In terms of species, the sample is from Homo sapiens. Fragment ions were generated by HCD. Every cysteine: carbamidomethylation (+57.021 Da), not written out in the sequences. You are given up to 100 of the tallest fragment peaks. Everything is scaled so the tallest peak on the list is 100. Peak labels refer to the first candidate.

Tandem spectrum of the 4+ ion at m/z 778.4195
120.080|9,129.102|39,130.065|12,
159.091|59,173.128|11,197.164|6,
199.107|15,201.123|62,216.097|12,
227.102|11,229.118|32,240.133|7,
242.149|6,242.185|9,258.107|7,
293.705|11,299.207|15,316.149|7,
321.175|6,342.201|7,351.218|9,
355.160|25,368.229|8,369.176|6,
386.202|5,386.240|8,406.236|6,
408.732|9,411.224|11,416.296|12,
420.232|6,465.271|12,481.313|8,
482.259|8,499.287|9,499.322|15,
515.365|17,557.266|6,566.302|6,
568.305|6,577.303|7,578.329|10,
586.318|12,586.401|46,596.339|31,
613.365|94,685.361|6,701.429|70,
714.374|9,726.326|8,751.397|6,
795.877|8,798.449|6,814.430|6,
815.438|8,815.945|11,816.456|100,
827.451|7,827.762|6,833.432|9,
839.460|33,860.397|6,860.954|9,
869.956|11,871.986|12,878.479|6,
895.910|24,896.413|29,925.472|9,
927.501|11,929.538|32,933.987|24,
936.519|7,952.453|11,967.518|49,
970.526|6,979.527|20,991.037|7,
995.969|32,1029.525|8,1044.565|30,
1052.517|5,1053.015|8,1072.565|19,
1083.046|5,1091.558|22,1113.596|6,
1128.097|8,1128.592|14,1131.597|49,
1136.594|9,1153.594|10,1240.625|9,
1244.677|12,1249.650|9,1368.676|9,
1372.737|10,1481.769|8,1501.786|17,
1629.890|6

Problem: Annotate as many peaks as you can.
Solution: y3+ (416.30) | y4+ (515.37) | y5+ (586.40) | y5++ (293.71) | y6+ (701.43) | y6++ (351.22) | y7+ (816.46) | y7++ (408.73) | y8+ (929.54) | y8++ (465.27) | y9+ (1044.57) | y10+ (1131.60) | y10++ (566.30) | y11+ (1244.68) | y12+ (1372.74) | y13+ (1501.79) | y13++ (751.40) | y14+ (1629.89) | y14++ (815.44) | y15++ (871.99) | y17++ (979.53) | y18++ (1072.57) | y19++ (1136.59) | y21++ (1249.65) | y21+++ (833.43) | b3+ (299.21) | b4+ (386.24) | b5+ (499.32) | b6+ (613.37) | b8+ (839.46) | b8++ (420.23) | b9+ (967.52) | b10+ (1153.59) | b10++ (577.30) | b11+ (1240.63) | b12+ (1368.68) | b13+ (1481.77) | b15++ (869.96) | b16++ (933.99) | b19++ (1091.56) | y2-H2O+ (242.19) | y7-H2O+ (798.45) | y10-H2O+ (1113.60) | y16-NH3++ (927.50) | y17-H2O++ (970.53) | b4-H2O+ (368.23) | b5-H2O+ (481.31) | b6-NH3+ (596.34) | b8-H2O++ (411.22) | b15-H2O++ (860.95) | b16-NH3++ (925.47) | b19-NH3++ (1083.05) | int(IS-CO) (173.13) | int(PE-CO) (199.11) | int(IS) (201.12) | int(SQ) (216.10) | int(PE) (227.10) | int(DI) (229.12) | int(QL) (242.15) | int(EQ) (258.11) | int(ISD) (316.15) | int(PEQ) (355.16) | int(KEQ) (386.20) | int(QLKE) (499.29) | imm. W (159.09) | y14++ isotope (815.95)

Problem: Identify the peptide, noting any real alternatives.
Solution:
1. KGISLNPEQWSQLKEQISDIDDAVRKL, confident, 99%

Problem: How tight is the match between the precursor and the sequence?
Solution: Calculated m/z: 778.4175; error: +2.6 ppm.

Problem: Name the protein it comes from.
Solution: Activated RNA polymerase II transcriptional coactivator p15 (SUB1, P53999), residues 101 to 127.

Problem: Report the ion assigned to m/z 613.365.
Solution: Peak m/z 613.365 -> b6+: the first 6 residues (KGISLN), charge 1+.